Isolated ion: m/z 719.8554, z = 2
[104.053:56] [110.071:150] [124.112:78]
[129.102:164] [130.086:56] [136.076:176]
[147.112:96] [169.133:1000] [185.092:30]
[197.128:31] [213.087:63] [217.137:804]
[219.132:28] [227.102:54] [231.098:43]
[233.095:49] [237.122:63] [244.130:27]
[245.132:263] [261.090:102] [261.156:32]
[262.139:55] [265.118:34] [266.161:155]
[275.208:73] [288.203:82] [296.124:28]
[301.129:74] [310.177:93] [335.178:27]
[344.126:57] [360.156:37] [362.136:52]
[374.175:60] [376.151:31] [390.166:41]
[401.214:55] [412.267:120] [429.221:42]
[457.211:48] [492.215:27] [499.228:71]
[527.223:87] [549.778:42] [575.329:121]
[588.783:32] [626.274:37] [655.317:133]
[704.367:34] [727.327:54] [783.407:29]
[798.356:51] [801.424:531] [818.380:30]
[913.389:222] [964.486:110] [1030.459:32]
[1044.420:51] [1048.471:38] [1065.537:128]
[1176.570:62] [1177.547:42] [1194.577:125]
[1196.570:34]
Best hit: LMETYPEYHKK
Match probability: 0.99
Competing matches: none
Elemental formula: C66H99N15O19S
Calculated monoisotopic mass: 1437.6962 Da
Source protein: Larval serum protein 2 (Lsp2, Q24388)
Residues: 423-433
Organism: Drosophila melanogaster
Termini: one end was not made by the enzyme
Peaks accounted for: y_1+ +K (147.112), y_2+ +K (275.208), y_3+ +H (412.267), y_4+ +Y (575.329), y_5+ +E (704.367), y_6+ +P (801.424), y_6++ (401.214), y_7+ +Y (964.486), y_8+ +T (1065.537), y_9+ +E (1194.577), b_2+ +LM (245.132), b_3+ +E (374.175), y_1-H2O+ (129.102), y_1-NH3+ (130.086), y_6-H2O+ (783.407), y_9-H2O+ (1176.570), y_9-NH3+ (1177.547), y_9-H2O++ (588.783), b_4-H2O+ (457.211), a_2+ (217.137), ET-H2O internal (213.087), PE internal (227.102), ET internal (231.098), ME-CO internal (233.095), TY-CO internal (237.122), ME internal (261.090), TY internal (265.118), HK internal (266.161), YH internal (301.129), MET-H2O internal (344.126), MET internal (362.136), YPE internal (390.166), YHK internal (429.221), PEYH internal (527.223), PEYHK internal (655.317), M immonium (104.053), H immonium (110.071), Y immonium (136.076)

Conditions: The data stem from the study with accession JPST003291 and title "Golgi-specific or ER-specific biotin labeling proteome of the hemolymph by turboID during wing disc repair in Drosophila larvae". The sample material stems from Drosophila melanogaster. Sample details: material: larval hemolymph; genotype: fat body Mgat2-V5-TurboID (Golgi-targeted); treatment: wing disc ablation. Digest: trypsin. Spectra were recorded on Q Exactive using HCD fragmentation.